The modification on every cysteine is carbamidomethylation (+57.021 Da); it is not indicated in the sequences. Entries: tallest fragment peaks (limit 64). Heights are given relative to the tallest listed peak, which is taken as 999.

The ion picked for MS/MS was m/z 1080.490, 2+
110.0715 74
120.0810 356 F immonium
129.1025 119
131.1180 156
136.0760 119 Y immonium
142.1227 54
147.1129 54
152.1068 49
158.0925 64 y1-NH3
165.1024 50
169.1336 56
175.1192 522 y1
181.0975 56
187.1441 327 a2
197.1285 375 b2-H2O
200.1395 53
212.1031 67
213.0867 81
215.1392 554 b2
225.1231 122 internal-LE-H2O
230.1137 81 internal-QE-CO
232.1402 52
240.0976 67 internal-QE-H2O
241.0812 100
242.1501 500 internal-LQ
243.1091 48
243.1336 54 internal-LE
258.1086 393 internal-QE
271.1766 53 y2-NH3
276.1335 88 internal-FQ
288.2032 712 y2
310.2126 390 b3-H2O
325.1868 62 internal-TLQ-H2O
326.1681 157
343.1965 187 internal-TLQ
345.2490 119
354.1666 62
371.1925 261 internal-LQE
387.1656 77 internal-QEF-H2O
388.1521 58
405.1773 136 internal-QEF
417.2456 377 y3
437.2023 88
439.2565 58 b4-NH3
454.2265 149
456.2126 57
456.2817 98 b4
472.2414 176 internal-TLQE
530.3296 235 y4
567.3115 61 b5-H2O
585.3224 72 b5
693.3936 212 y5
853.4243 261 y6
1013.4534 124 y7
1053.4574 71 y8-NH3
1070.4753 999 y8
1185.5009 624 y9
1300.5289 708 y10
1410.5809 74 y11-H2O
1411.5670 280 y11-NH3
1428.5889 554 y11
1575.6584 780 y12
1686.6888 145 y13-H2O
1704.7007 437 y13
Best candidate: LTLQEFQDDGCCYLELR [99%]
PTMs: only the fixed ones; Monoisotopic mass: 2158.9663 Da; Explained intensity: 87%; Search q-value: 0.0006

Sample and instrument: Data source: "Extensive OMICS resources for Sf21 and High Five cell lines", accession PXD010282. The study's record names Spodoptera frugiperda and Trichoplusia ni. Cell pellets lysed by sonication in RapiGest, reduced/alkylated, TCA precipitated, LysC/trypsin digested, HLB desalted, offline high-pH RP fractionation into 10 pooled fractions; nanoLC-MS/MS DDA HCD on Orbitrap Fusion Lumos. Sample conditions: strain: Sf21; material: cells; extract: tryptic peptides, high pH reversed-phase prefractionated; method: MaxQuant Andromeda peak list, HCD FTMS. Protein cleavage by trypsin. The peak lists were processed by MaxQuant, which moves fragments of known charge to their 1+ m/z.